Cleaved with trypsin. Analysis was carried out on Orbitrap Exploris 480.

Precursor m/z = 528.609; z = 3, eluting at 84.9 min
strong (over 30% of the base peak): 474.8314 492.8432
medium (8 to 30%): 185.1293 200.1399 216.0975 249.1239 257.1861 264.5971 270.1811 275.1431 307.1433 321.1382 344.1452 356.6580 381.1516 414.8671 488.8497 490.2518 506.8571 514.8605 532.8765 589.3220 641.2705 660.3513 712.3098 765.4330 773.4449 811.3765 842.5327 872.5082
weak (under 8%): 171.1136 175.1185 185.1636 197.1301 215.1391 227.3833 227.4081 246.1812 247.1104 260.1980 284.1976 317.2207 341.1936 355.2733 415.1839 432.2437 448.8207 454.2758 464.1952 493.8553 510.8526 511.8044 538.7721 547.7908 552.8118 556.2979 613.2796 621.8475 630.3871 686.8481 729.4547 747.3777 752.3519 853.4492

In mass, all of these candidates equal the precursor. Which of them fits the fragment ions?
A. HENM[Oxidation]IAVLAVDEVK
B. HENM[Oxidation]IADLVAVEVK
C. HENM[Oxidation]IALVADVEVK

A
b and y ion matches: 14 for A, 8 for B and 10 for C.

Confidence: 99%
Annotation: 246.1812 y2+; 264.5971 b4++; 284.1976 int IAV; 321.1382 b5++; 344.1452 int VDE; 356.6580 b6++; 381.1516 b3+; 415.1839 int AVDE; 490.2518 y4+; 547.7908 b10++; 589.3220 y5+; 613.2796 a5+; 641.2705 b5+; 660.3513 y6+; 712.3098 b6+; 747.3777 b7-CH4SO+; 773.4449 y7+; 811.3765 b7+; 872.5082 y8+